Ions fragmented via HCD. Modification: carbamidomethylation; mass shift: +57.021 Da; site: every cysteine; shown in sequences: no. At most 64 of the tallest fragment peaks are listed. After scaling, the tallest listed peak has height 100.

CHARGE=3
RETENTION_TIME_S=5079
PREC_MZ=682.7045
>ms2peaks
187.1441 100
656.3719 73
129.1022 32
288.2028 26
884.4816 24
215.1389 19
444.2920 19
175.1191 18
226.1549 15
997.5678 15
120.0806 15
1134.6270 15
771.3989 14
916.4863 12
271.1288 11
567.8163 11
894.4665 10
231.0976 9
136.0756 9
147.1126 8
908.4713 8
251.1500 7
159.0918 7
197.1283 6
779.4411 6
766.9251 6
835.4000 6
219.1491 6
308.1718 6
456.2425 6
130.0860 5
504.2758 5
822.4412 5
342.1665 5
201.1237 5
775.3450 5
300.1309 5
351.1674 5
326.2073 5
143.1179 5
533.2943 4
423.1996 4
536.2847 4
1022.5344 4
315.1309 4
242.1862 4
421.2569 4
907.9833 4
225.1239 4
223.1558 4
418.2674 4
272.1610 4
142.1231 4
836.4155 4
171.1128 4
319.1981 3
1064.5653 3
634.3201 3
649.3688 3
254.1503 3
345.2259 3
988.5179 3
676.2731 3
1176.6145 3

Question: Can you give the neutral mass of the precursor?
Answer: From (m/z − 1.00728) × 3 we get 2045.092 Da.

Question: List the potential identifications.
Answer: {"TLGNQLDGIHLLDPDVVAR": "99%"}

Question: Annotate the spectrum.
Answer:
| m/z | ion |
|---|---|
| 175.12 | y1 +R |
| 345.23 | y3 +VA |
| 444.29 | y4 +V |
| 656.37 | y6 +PD |
| 771.40 | y7 +D |
| 884.48 | y8 +L |
| 997.57 | y9 +L |
| 1134.63 | y10 +H |
| 567.82 | y10++ |
| 766.93 | y14++ |
| 916.49 | y17++ +GNQ |
| 215.14 | b2 +TL |
| 272.16 | b3 +G |
| 822.44 | y15-NH3++ |
| 197.13 | b2-H2O |
| 254.15 | b3-H2O |
| 894.47 | b9-H2O |
| 187.14 | a2 |
| 143.12 | int LG-CO |
| 171.11 | int LG |
| 223.16 | int IH-CO |
| 251.15 | int IH |
| 300.13 | int GNQ |
| 308.17 | int GIH |
| 421.26 | int GIHL |
| 423.20 | int DGIH |

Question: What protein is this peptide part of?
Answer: N(6)-adenosine-methyltransferase catalytic subunit METTL3 (METTL3, Q86U44), residues 546 to 564.

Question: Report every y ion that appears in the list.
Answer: y1, y3, y4, y6, y7, y8, y9, y10, y14 and y17.

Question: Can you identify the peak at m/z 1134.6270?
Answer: m/z 1134.6270 is assigned as y10, that is, the last 10 residues (HLLDPDVVAR), charge 1+.

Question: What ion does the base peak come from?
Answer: The ion at m/z 187.1441 is a2, corresponding to the first 2 residues (TL), charge 1+, minus CO.